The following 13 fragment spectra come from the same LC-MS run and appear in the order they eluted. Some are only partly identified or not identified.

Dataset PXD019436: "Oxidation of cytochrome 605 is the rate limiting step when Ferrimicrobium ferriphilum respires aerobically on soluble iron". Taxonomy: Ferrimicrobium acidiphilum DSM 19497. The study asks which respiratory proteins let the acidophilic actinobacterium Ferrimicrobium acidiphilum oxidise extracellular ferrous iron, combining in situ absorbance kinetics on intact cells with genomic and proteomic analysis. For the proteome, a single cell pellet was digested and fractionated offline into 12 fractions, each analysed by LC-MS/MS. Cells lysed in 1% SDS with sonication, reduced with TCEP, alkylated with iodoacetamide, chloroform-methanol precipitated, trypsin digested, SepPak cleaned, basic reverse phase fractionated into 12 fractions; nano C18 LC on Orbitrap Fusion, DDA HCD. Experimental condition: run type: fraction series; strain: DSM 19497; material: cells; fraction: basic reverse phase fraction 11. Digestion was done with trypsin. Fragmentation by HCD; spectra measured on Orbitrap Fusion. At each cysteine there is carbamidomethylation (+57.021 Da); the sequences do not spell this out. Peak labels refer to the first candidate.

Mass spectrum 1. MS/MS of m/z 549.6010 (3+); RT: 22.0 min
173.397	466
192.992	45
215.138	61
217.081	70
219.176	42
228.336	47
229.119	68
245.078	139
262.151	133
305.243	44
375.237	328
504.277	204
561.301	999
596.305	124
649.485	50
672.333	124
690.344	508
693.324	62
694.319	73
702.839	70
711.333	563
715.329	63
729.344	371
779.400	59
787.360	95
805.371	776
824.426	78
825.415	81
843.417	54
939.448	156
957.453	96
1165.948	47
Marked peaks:
262.151,y2
375.237,y3
504.277,y4
561.301,y5
690.344,y6
805.371,y7
702.839,y12^2
729.344,b6
957.453,b8
693.324,b12^2
672.333,y6-H2O
787.360,y7-H2O
694.319,y12-NH3^2
596.305,b5-H2O
711.333,b6-H2O
824.426,b7-H2O
939.448,b8-H2O
215.138,a2
217.081,int Q(deam)D-CO
229.119,int DI
245.078,int Q(deam)D
Best match: ELKNQ(deam)DIDEGEISR [55%]; or ELKN(deam)QDIDEGEISR [40%]
The doubt is over which residue is modified.

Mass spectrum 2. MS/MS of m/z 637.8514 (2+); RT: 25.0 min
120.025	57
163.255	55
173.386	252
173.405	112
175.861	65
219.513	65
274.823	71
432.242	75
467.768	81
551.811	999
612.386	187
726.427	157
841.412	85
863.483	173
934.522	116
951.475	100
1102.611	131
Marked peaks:
612.386,y5
726.427,y6
863.483,y7
432.242,y7^2
934.522,y8
467.768,y8^2
1102.611,y10
551.811,y10^2
Best match: TAPAAHNPLLNR [90%]

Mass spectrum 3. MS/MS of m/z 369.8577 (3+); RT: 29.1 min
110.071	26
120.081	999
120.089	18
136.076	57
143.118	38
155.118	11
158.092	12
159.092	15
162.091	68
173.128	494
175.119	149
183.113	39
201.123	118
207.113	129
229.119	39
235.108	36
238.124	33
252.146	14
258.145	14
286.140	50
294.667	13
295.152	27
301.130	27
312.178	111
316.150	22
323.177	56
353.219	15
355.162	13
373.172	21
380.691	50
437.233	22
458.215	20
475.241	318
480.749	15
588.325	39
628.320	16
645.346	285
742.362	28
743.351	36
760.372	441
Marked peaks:
175.119,y1
312.178,y2
475.241,y3
238.124,y3^2
588.325,y4
294.667,y4^2
645.346,y5
323.177,y5^2
760.372,y6
380.691,y6^2
437.233,y7^2
480.749,y8^2
235.108,b2
158.092,y1-NH3
295.152,y2-NH3
458.215,y3-NH3
628.320,y5-NH3
742.362,y6-H2O
743.351,y6-NH3
207.113,a2
173.128,int SL-CO
183.113,int SL-H2O
201.123,int SL
229.119,int LD
286.140,int LDG
301.130,int YH
316.150,int SLD
373.172,int SLDG
110.071,imm(H)
120.081,imm(F)
136.076,imm(Y)
Best match: FSLDGIYHR [99%]

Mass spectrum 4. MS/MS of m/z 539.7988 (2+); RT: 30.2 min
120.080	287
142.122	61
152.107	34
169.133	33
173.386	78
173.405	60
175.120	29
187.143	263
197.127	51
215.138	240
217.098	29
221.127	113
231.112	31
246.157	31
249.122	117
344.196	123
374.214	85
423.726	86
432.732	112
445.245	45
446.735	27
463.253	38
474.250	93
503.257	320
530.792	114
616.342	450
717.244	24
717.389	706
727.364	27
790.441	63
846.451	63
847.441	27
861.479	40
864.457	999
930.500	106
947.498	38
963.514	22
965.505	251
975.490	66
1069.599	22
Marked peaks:
175.120,y1
246.157,y2
374.214,y3
503.257,y4
616.342,y5
717.389,y6
864.457,y7
432.732,y7^2
965.505,y8
215.138,b2
463.253,b4
846.451,y7-H2O
423.726,y7-H2O^2
947.498,y8-H2O
474.250,y8-H2O^2
197.127,b2-H2O
344.196,b3-H2O
445.245,b4-H2O
187.143,a2
530.792,parent-H2O^2
221.127,int TF-CO
231.112,int TF-H2O
249.122,int TF
120.080,imm(F)
Best match: LTFTLQ(deam)QAR [98%]

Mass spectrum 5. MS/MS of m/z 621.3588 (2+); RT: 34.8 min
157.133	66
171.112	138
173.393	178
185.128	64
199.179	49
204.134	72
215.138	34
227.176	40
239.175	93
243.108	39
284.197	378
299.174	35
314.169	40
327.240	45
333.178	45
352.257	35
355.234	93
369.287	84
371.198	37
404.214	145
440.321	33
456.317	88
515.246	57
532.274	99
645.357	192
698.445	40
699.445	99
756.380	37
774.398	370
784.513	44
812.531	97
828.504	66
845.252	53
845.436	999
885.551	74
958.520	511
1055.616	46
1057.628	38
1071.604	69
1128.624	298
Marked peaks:
204.134,y2
333.178,y3
404.214,y4
532.274,y5
645.357,y6
774.398,y7
845.436,y8
958.520,y9
1071.604,y10
1128.624,y11
171.112,b2
284.197,b3
515.246,y5-NH3
157.133,int LA-CO
185.128,int LA
199.179,int LL-CO
227.176,int LL
314.169,int LAE
355.234,int GLLA
Best match: IGLLAELQAEGK [99%]

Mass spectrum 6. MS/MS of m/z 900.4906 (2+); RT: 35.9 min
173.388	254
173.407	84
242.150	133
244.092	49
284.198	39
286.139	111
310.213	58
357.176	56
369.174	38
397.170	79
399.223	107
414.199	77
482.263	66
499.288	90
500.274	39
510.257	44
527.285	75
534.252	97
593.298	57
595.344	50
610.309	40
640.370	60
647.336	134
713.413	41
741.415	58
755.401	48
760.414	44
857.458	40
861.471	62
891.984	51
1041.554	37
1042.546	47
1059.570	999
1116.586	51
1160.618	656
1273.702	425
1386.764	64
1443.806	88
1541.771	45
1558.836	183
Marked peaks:
534.252,y5
647.336,y6
760.414,y7
861.471,y8
1059.570,y10
1160.618,y11
1273.702,y12
1443.806,y14
1558.836,y15
242.150,b2
357.176,b3
414.199,b4
527.285,b5
640.370,b6
741.415,b7
1041.554,y10-H2O
1042.546,y10-NH3
397.170,b4-NH3
510.257,b5-NH3
499.288,a5
891.984,parent-NH3^2
244.092,int QD
284.198,int GLL
286.139,int DGL
399.223,int DGLL
Best match: LQDGLLTPTTIINDTGK [99%]

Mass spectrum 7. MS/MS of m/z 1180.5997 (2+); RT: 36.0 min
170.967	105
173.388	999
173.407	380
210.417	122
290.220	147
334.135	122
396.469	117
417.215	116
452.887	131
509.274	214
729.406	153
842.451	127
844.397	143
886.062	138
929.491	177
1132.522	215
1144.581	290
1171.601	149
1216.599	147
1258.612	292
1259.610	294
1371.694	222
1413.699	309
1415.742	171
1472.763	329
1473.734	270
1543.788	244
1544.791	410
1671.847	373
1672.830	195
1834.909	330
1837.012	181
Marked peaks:
417.215,y5
729.406,y9
929.491,y11
1144.581,y14
1258.612,y15
1371.694,y16
1472.763,y17
1543.788,y18
1671.847,y19
1834.909,y20
509.274,b5-NH3
1413.699,b14-H2O
1171.601,parent-H2O^2
1259.610,y15+i
1544.791,y18+i
Best match: QGNLLYQATLNSGAAQ(deam)LGAAGAGGR [85%]

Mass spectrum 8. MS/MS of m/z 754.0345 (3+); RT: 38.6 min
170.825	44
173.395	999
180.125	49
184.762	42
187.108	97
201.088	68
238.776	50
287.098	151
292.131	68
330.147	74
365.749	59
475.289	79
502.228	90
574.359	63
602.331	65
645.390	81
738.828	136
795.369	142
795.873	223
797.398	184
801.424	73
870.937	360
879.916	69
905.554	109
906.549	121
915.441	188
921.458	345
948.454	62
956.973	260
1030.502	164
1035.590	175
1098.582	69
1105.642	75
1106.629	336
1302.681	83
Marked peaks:
602.331,y5
801.424,y7
797.398,y14^2
870.937,y15^2
921.458,y16^2
956.973,y17^2
1030.502,y18^2
201.088,b2
1302.681,y11-H2O
948.454,y17-NH3^2
330.147,b3-H2O
502.228,b5-H2O
292.131,int FGS
Best match: EAFATFGSELDKYAQAQLDR [90%]

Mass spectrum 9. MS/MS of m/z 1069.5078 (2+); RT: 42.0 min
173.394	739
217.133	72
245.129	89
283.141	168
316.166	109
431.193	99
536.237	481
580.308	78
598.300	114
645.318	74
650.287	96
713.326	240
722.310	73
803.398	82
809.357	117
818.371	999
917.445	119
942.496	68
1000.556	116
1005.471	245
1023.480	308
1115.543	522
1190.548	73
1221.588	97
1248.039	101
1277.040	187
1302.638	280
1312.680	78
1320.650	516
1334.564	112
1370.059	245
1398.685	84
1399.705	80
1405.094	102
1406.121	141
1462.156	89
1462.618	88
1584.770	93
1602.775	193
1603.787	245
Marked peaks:
536.237,y5
650.287,y6
818.371,y8
917.445,y9
1115.543,y11
1398.685,y14
1023.480,b10
1221.588,b12
1320.650,b13
1602.775,b16
722.310,b7-H2O
809.357,b8-H2O
1005.471,b10-H2O
1302.638,b13-H2O
1399.705,b14-H2O
1584.770,b16-H2O
217.133,int PF-CO
245.129,int PF
283.141,int PAN
316.166,int PFA
431.193,int PFAD
580.308,int PTVPAN
598.300,int PANPFA
1603.787,b16+i
Best match: GYGTPTYSPVPTVPANPFADS [90%]

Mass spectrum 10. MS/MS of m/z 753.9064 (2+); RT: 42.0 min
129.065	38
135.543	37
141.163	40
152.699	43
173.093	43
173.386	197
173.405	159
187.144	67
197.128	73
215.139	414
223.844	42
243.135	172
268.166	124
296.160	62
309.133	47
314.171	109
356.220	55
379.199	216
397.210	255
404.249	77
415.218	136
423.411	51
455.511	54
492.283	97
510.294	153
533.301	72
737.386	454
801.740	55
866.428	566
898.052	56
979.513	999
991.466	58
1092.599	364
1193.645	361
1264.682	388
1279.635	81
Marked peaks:
404.249,y4
737.386,y7
866.428,y8
979.513,y9
1092.599,y10
1193.645,y11
1264.682,y12
243.135,b2
314.171,b3
415.218,b4
296.160,b3-H2O
397.210,b4-H2O
510.294,b5-H2O
215.139,a2
173.093,int AT
356.220,int ILE
Best match: Q(deam)IATILEGFEASVK [99%]

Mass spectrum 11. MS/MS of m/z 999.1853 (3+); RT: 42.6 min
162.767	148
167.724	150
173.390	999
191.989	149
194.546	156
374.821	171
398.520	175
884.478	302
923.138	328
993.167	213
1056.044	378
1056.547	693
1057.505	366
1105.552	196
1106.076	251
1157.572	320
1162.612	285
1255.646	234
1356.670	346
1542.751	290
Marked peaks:
1057.505,y8
1356.670,y11
1542.751,y13
1056.044,y19^2
884.478,b8
993.167,parent-NH3^3
1056.547,y19^2+i
Best match: LDEEGKLVGELGVLSVADIKETYETMR selected as M+1 [60%]

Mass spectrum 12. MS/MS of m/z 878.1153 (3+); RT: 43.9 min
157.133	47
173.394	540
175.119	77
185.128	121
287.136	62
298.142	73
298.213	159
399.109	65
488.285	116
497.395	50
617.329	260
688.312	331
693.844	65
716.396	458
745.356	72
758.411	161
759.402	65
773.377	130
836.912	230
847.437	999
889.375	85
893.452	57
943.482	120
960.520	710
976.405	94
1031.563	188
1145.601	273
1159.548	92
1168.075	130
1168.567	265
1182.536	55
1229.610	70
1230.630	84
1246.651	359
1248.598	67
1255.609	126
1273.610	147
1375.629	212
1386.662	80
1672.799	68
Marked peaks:
175.119,y1
488.285,y4
617.329,y5
716.396,y6
847.437,y7
960.520,y8
1031.563,y9
1145.601,y10
1246.651,y11
1168.075,y23^2
185.128,b2
298.213,b3
758.411,b7
943.482,b10
1273.610,b14
836.912,y16-NH3^2
1159.548,y23-NH3^2
1168.567,b13-H2O
1255.609,b14-H2O
157.133,a2
287.136,int TNA
298.142,int PEA
Best match: LAIPEAYGGAGADSITNAIMVEELAR [99%]

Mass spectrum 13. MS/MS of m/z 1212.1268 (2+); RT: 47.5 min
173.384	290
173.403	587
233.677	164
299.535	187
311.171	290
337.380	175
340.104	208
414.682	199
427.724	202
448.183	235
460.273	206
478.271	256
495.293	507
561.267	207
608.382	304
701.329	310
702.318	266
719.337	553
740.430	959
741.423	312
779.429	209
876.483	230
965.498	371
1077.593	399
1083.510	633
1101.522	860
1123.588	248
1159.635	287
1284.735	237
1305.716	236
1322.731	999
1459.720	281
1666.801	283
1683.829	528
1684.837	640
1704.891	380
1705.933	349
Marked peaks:
740.430,y7
1322.731,y13
448.183,b4
561.267,b5
719.337,b7
1101.522,b11
1683.829,b17
1305.716,y13-NH3
701.329,b7-H2O
1083.510,b11-H2O
1666.801,b17-NH3
311.171,int PVN
495.293,int PVNLA
1684.837,b17+i
Best match: GDFQIGTPEGVPLGSDIPVNLAIN [60%]